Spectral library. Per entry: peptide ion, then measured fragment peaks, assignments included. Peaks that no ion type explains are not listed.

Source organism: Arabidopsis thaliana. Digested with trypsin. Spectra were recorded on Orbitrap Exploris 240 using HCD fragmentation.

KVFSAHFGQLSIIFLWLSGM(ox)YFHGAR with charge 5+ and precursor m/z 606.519
  110.072	556 <H immonium>
  120.081	9999 <F immonium>
  136.076	1377 <Y immonium>
  159.092	4877 <W immonium>
  175.120	550 <y1>
  199.181	670 <internal II-CO>
  201.125	816 <internal LS>
  205.098	425 <internal FG>
  227.176	478 <internal II>
  233.166	1235 <internal IF-CO>
  261.159	548 <internal IF>
  272.177	1454 <internal LW-CO>
  300.171	800 <internal LW>
  303.180	873 <y3>
  440.241	1039 <y4>
  477.721	511 <y8 2+>
  489.234	886 <y9-CH4SO 2+>
  501.761	728 <b9 2+>
  521.231	3069 <y9 2+>
  545.775	437 <y10-CH4SO 2+>
  546.280	446 <y10-CH4SO 2+ iso1>
  558.301	513 <b10 2+>
  577.776	1129 <y10 2+>
  587.308	782 <y5>
  592.819	1151 <b11-H2O 2+>
  593.322	1684 <b11-H2O 2+ iso1>
  601.822	1667 <b11 2+>
  649.358	1169 <b12-H2O 2+>
  658.367	1942 <b12 2+>
  670.815	1357 <y11 2+>
  714.901	1308 <b13 2+>
  750.371	973 <y6>
  788.439	675 <b14 2+>
  1041.455	1268 <y9>
Estimated confidence: firm

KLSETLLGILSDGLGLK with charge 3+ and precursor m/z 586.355
  129.103	3580 <y1-H2O>
  130.087	1792 <y1-NH3>
  147.113	3329 <y1>
  228.136	1473 <internal GLG>
  317.221	1762 <y3>
  431.217	1110 <internal LSET>
  487.323	2686 <y5>
  559.314	984 <b5>
  602.345	2401 <y6>
  644.396	1191 <a6>
  672.394	3274 <b6>
  689.384	9999 <y7>
  785.474	1178 <b7>
  802.469	7595 <y8>
  842.502	6539 <b8>
  955.581	3183 <b9>
  972.566	2581 <y10>
Estimated confidence: firm